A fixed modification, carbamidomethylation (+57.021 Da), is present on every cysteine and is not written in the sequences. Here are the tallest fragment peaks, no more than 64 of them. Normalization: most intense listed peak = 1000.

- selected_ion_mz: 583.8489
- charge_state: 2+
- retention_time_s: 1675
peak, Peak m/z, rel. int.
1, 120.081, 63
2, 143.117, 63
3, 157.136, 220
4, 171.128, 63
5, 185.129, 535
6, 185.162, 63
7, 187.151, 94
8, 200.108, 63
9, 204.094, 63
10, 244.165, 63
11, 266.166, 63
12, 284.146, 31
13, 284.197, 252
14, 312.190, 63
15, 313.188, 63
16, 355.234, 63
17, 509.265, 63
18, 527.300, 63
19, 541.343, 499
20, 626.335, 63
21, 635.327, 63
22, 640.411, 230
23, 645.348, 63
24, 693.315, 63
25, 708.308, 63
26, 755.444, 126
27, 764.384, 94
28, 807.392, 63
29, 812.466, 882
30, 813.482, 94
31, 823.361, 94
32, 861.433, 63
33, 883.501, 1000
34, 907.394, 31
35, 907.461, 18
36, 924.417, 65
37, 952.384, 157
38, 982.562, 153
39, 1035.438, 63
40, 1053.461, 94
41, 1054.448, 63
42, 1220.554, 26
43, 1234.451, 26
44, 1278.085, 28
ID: ALVAGDVPGIVR
Confidence: 50%
Other contenders: ALVAGDVPGLVR, 50%
Leucine and isoleucine cannot be told apart here.
Measured neutral mass: 1165.683 Da
Identified fragments under the best match: 883.501 y9, 812.466 y8, 185.129 b2, 541.343 y5, 284.197 b3, 640.411 y6, 157.136 a2, 982.562 y10, 755.444 y7, 355.234 b4, 509.265 b6-H2O

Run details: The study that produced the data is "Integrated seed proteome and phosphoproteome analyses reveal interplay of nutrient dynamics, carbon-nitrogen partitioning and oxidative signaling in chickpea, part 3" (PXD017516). Species sampled: Cicer arietinum. Phosphoproteome study of chickpea seeds across three sequential developmental phases (nutrient synthesis, accumulation and utilization), spanning the photoheterotrophic developing seed to mature and germinating seeds. TiO2-enriched phosphopeptides from each phase were analysed in triplicate. Experimental condition: material: seed; extract: TiO2 phosphopeptide enrichment. Protein cleavage by trypsin. Which instrument? TripleTOF 6600.